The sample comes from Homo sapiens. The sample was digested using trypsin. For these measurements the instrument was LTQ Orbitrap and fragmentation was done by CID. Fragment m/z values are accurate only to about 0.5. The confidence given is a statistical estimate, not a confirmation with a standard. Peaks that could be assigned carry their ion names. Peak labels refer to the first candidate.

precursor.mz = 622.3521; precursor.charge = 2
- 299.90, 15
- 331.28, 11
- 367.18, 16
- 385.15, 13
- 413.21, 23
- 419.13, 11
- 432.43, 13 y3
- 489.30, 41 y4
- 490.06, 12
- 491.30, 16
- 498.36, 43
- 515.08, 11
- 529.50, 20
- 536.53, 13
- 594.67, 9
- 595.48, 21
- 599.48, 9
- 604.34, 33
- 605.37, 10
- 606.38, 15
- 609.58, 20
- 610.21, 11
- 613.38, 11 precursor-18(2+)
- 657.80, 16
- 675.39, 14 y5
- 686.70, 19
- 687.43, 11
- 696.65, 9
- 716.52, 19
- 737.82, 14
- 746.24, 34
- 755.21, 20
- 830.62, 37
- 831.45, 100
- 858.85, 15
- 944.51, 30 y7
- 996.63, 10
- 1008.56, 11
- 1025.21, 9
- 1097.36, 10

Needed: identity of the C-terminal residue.
K (lysine).

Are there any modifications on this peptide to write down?
No reportable modification.

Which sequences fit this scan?
EVARLWGERK - strong, 95%

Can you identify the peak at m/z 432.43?
m/z 432.43 is identified as y3, representing the last 3 residues (ERK), charge 1+.

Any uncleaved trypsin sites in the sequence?
Count: 2. Location: after R4 and R9.

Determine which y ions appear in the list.
y3, y4, y5 and y7.

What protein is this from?
ETS translocation variant 2 (ETV2, O00321), residues 276 to 285.